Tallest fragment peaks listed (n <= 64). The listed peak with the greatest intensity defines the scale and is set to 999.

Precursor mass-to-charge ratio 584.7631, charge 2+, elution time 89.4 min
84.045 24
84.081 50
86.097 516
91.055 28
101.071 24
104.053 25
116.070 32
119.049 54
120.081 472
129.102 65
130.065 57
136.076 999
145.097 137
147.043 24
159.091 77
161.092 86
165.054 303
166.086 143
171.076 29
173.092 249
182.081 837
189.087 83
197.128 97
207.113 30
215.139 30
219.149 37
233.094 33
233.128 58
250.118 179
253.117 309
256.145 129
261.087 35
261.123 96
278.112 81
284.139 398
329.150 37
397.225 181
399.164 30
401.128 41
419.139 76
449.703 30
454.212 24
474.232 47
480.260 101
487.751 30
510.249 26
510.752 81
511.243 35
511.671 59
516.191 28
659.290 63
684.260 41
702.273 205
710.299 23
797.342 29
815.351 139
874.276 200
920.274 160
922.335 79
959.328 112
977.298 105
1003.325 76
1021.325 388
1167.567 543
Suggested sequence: TSDDPWLTAY
Assignment confidence: 0.99
Protein match: Phospholipase A-2-activating protein (PLAA, Q9Y263) | Position in protein: 422-431 | Protein's organism: Homo sapiens | Neutral mass: 1167.512 Da | Order not fixed by the main ion series: T1-S2
Marked peaks: {"86.10": "imm. L/I", "136.08": "imm. Y", "159.09": "imm. W", "161.09": "a_2", "171.08": "b_2-H2O", "182.08": "y_1", "189.09": "b_2", "253.12": "y_2", "397.23": "int PWL", "399.16": "int DPW", "401.13": "b_4-H2O", "419.14": "b_4", "516.19": "b_5", "684.26": "b_6-H2O", "702.27": "b_6", "797.34": "b_7-H2O", "815.35": "b_7"}

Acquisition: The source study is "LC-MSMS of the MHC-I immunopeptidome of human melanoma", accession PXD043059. Sampled organism(s): Homo sapiens. Sample details: extract: MHC class I immunoprecipitated peptides. The peptides under study were measured in the absence of a protease digestion step. Spectra were acquired on orbitrap.